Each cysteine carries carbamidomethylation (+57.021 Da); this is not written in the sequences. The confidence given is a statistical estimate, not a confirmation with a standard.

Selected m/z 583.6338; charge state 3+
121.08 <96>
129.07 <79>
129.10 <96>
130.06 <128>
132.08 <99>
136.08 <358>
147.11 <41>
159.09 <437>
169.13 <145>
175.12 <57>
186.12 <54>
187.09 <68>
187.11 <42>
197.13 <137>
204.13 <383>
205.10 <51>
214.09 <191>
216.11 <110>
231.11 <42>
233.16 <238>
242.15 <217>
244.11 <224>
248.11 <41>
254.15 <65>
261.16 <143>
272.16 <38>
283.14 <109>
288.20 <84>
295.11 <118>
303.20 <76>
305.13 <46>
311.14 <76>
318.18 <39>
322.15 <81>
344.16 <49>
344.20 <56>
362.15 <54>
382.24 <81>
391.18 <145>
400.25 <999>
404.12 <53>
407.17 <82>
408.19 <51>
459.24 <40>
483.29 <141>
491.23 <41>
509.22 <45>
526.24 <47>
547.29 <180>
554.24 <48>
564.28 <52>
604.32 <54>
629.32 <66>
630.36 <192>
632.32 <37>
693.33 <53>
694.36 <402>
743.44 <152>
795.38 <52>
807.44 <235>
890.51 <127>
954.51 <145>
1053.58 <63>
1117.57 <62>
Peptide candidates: {"GALFGWYFLFM[Oxidation]PVGK": "confident"}
Chemical formula: C89H121N17O18S
Theoretical neutral mass: 1747.8796 Da
Cleavages seen: 11 of 14
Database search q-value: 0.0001
From protein: Fe-S oxidoreductase (COPRO5265_1239, B5Y9U8)
Residues: 270-284
Observed mass: 1747.880 Da
Assigned peaks:
  129.07 b2
  129.10 y1-H2O
  136.08 imm Y
  147.11 y1
  159.09 imm W
  169.13 internal PV-CO
  186.12 y2-H2O
  187.11 y2-NH3
  197.13 internal PV
  204.13 y2
  205.10 internal FG
  216.11 internal GW-CO
  233.16 internal LF-CO
  242.15 b3
  244.11 internal GW
  254.15 internal PVG
  261.16 internal LF
  283.14 internal YF-CO
  295.11 internal FM[Oxidation]
  303.20 y3
  311.14 internal YF
  318.18 internal LFG
  344.16 internal M[Oxidation]PV
  382.24 y4-H2O
  391.18 internal FGW
  400.25 y4
  407.17 internal GWY
  408.19 internal LFM[Oxidation]
  483.29 y5-CH4SO
  491.23 internal FM[Oxidation]PV
  547.29 y5
  554.24 internal FGWY
  604.32 a6
  630.36 y6-CH4SO
  632.32 b6
  694.36 y6
  743.44 y7-CH4SO
  795.38 b7
  807.44 y7
  890.51 y8-CH4SO
  954.51 y8
  1053.58 y9-CH4SO
  1117.57 y9

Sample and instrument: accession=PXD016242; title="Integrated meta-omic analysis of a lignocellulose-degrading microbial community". Experimental condition: organism: SEM1b microbial consortium (Ruminiclostridium thermocellum, Coprothermobacter proteolyticus, Methanothermobacter thermautotrophicus and others); material: cells from culture; medium: spruce cellulose medium; time: 18 h. Proteolytic enzyme: trypsin. Mass spectrometer: Q Exactive. Fragmentation method: HCD.